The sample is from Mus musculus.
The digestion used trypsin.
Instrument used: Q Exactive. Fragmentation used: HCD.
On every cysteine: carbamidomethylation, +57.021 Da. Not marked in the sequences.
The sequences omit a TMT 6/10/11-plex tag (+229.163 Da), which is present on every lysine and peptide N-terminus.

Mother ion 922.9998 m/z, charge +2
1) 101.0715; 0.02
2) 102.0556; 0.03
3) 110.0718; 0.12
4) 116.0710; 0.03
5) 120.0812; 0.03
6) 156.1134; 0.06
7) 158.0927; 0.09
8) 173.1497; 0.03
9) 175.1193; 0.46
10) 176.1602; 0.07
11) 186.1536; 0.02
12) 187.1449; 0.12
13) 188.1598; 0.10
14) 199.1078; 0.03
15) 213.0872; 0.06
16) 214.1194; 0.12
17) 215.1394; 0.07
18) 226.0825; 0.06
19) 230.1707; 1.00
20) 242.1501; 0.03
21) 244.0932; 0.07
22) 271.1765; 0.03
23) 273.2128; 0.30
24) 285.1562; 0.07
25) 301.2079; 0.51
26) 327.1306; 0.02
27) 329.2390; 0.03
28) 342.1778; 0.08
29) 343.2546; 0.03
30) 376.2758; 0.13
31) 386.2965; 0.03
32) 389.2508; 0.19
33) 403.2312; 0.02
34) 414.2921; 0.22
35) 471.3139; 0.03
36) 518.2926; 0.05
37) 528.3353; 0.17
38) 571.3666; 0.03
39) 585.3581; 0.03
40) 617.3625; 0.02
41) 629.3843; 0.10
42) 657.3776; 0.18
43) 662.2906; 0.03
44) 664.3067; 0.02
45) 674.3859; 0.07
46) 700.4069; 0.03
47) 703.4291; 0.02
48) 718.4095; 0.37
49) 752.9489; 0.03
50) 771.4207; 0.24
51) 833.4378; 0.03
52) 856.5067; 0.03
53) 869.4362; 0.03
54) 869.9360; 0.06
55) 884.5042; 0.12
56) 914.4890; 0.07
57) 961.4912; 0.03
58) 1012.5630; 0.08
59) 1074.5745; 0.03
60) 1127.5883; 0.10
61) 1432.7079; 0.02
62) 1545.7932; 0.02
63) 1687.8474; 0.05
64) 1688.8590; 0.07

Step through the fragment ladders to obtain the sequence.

Charge 2+ and m/z 922.9998 put the neutral mass of the precursor at 1843.985 Da.

The y-ion series, read from the C-terminus, with a start of 19.018 (water plus a proton):
y1 175.1193: +156.1015 = R
y3 389.2508: +214.1315 = possibly L/I + T (order not shown)
y4 518.2926: +129.0418 = E
y5 617.3625: +99.0699 = V
y6 718.4095: +101.0470 = T
y7 833.4378: +115.0283 = D
y8 961.4912: +128.0534 = Q
y9 1074.5745: +113.0833 = L/I
What remains between the final y ion and the whole peptide (MH+)? 770.42 = a gap, left open

b ions in order from the N-terminus, measured from a proton (1.007):
b1 301.2079: +300.2006 = A with the terminal +229.16
b2 414.2921: +113.0842 = L/I
b3 528.3353: +114.0432 = N
b4 657.3776: +129.0423 = E
b5 771.4207: +114.0431 = N
b6 884.5042: +113.0835 = L/I
b7 1012.5630: +128.0588 = Q
b8 1127.5883: +115.0253 = D

Combined: ALNENLQDTVE[214.1315 Da]R. These steps give only the mass of each gap. Mass does not tell L from I, so L stands for either.

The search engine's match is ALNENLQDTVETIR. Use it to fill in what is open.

214.1315: TI, 214.132 by calculation
The peptide's calculated mass is 1843.984 Da.

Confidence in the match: 0.99
Ions assigned:
immonium Q 101.0715
immonium E 102.0556
y1-NH3 158.0927
y1 175.1193
internal-TI-CO 187.1449
internal-TI 215.1394
internal-NE-H2O 226.0825
tag ion 230.1707
internal-LQ 242.1501
internal-NE 244.0932
y2-NH3 271.1765
a1 273.2128
b1 301.2079
a2 386.2965
y3 389.2508
b2 414.2921
y4 518.2926
b3 528.3353
y5 617.3625
a4 629.3843
b4 657.3776
y6 718.4095
b5 771.4207
y7 833.4378
a6 856.5067
b6 884.5042
precursor-NH3^2 914.4890
y8 961.4912
b7 1012.5630
y9 1074.5745
b8 1127.5883